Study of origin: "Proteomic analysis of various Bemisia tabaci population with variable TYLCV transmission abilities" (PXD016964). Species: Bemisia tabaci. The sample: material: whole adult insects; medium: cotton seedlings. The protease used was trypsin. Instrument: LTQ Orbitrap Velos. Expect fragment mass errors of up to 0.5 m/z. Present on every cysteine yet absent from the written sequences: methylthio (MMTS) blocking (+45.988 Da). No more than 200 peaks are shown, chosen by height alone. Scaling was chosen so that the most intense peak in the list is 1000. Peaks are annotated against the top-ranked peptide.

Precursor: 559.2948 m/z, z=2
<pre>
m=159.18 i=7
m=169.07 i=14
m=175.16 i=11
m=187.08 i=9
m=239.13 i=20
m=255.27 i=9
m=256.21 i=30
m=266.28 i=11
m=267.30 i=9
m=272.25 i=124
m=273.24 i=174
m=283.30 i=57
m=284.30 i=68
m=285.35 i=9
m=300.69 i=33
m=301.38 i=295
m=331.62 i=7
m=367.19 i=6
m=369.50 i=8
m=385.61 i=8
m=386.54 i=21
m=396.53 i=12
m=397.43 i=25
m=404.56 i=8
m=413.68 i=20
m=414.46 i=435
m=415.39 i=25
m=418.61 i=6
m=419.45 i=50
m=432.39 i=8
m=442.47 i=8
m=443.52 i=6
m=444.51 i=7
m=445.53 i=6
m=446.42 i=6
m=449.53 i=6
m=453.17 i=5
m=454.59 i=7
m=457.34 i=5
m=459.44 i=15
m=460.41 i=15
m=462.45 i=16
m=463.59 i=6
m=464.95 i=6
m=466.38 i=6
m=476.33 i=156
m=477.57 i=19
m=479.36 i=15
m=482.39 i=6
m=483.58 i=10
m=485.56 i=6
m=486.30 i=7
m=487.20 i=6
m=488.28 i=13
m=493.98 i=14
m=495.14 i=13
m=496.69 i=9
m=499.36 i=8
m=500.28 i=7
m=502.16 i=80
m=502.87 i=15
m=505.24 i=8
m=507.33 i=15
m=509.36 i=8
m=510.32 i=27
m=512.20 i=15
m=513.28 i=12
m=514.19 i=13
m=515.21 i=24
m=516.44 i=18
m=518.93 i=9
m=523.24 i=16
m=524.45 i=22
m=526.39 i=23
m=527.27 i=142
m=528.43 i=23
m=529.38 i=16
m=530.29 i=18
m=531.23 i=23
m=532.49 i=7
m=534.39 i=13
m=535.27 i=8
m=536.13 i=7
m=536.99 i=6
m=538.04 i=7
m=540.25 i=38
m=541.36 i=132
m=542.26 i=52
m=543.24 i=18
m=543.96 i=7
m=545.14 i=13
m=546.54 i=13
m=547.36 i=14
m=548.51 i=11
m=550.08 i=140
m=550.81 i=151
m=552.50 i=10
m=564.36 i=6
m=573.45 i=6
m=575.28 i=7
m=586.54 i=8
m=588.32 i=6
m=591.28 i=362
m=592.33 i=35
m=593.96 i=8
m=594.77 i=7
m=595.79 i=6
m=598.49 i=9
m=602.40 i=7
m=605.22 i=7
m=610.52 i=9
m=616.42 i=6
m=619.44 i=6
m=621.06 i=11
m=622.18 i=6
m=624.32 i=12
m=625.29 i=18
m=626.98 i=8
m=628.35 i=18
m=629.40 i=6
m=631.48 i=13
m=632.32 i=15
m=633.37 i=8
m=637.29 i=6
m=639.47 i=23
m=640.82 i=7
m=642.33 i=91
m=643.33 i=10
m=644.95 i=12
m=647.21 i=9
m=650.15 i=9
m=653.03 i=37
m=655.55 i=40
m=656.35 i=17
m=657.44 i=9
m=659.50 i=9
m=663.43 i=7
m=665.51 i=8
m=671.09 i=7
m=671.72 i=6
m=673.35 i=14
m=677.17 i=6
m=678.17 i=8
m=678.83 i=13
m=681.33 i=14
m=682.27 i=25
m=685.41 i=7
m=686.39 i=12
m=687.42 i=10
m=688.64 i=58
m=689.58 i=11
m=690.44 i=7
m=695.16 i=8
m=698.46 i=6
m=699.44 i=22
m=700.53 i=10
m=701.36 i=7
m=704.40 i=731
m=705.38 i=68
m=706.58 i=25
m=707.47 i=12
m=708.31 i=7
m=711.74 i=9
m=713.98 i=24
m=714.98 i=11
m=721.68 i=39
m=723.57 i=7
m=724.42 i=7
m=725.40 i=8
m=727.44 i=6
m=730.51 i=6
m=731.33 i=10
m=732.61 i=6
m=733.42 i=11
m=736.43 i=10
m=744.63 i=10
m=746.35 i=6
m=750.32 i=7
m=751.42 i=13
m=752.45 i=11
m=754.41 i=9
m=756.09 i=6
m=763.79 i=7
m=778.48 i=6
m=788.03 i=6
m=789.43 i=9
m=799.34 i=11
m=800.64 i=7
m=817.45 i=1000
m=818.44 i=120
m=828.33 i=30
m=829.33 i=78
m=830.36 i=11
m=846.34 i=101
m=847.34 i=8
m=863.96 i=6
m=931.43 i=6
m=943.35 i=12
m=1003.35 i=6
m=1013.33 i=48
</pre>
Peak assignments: y2 at 272.25, a2 at 273.24, b3 at 414.46, b3 13C at 415.39, y4 at 476.33, b4-NH3 at 510.32, b4 at 527.27, b4 13C at 528.43, p-H2O++ at 550.08, y5 at 591.28, y5 13C at 592.33, b5 at 642.33, b5 13C at 643.33, b6-NH3 at 682.27, b6 at 699.44, b6 13C at 700.53, y6 at 704.40, y6 13C at 705.38, y7 at 817.45, y7 13C at 818.44, b7-H2O at 828.33, b7-NH3 at 829.33, b7-NH3 13C at 830.36, b7 at 846.34, b7 13C at 847.34
Match: NWLLDGFPR
Estimated probability: 0.99
Modified residues: none
Formula: C53H76N14O13
Theoretical neutral mass: 1116.5716 Da
Backbone bonds with an ion: 6 of 8
From protein: GTP:AMP phosphotransferase, mitochondrial (Adk3, A0A9P0F7X0)
Location: 83-91
Order taken from the database: N1-W2, P8-R9